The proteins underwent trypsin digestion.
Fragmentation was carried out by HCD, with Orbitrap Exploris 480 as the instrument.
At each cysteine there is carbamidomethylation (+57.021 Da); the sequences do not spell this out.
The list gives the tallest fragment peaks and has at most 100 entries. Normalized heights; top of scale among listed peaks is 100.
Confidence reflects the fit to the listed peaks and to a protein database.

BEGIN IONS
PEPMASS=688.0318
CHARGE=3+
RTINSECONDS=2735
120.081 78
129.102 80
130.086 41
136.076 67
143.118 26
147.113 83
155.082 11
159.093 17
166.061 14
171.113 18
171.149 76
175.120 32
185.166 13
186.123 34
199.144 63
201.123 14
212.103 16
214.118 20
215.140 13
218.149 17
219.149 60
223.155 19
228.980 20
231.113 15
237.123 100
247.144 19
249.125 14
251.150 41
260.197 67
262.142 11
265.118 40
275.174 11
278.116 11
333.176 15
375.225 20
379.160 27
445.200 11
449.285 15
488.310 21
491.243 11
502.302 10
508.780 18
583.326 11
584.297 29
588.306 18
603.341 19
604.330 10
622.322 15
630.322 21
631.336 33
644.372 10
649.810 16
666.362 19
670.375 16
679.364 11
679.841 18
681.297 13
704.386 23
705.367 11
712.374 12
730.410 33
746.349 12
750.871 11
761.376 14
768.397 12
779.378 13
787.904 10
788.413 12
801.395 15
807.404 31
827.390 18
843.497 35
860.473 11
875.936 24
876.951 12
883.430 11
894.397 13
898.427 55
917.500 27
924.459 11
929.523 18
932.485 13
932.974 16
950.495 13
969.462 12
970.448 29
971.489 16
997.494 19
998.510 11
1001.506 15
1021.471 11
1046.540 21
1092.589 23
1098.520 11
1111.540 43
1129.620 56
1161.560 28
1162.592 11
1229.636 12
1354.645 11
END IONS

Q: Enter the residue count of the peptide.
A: A total of 19 residues.

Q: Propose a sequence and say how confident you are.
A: VIVHLTTHDEGGVTDLDLK (very high)

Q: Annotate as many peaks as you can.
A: 147.113: y1 +K, 260.197: y2 +L, 375.225: y3 +D, 488.310: y4 +L, 603.341: y5 +D, 704.386: y6 +T, 860.473: y8 +GV, 917.500: y9 +G, 1046.540: y10 +E, 1161.560: y11 +D, 649.810: y12++ +H, 750.871: y14++ +TT, 807.404: y15++ +L, 875.936: y16++ +H, 584.297: y16+++, 449.285: b4, 508.780: b9++, 630.322: b12++ +EGG, 787.904: b15++ +VTD, 129.102: y1-H2O, 130.086: y1-NH3, 185.166: a2, 214.118: GGV internal